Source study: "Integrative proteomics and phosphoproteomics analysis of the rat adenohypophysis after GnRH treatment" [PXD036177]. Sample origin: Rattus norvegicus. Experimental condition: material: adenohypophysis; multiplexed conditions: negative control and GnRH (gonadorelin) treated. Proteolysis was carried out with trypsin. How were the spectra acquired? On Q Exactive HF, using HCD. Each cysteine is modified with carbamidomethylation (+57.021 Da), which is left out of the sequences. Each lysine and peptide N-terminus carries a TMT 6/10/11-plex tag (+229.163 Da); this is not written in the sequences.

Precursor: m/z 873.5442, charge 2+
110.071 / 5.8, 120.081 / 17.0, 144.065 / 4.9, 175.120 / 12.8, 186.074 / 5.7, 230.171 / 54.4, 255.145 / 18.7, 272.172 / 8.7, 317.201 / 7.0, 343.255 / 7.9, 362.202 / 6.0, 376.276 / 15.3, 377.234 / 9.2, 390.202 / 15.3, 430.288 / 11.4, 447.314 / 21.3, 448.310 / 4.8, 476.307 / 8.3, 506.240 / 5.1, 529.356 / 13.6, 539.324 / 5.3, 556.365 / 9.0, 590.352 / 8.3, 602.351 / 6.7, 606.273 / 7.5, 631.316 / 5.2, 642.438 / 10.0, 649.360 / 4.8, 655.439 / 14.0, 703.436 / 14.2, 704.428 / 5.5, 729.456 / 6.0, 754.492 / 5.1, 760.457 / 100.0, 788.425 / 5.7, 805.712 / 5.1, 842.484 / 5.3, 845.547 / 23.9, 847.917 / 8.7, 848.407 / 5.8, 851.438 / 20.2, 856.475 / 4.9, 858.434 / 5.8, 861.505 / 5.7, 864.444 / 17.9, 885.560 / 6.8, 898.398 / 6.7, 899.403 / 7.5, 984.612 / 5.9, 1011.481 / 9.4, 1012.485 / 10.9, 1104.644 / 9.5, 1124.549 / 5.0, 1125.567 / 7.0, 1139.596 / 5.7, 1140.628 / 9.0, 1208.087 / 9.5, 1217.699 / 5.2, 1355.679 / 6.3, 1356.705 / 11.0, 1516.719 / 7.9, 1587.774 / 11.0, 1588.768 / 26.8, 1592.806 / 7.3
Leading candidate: SIVISGVVLSDAK [0.90]
Theoretical neutral mass: 1745.0704 Da
Explained intensity: 22%
Bond coverage: 9 of 12
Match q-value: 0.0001
Order not fixed by the main ion series: S5-V7, S10-D11
Fragment ions: [(230.171, "cleaved tag"), (317.201, "b1"), (376.276, "y1"), (430.288, "b2"), (447.314, "y2"), (529.356, "b3"), (642.438, "b4"), (649.360, "y4"), (885.560, "b7"), (984.612, "b8"), (1104.644, "y9")]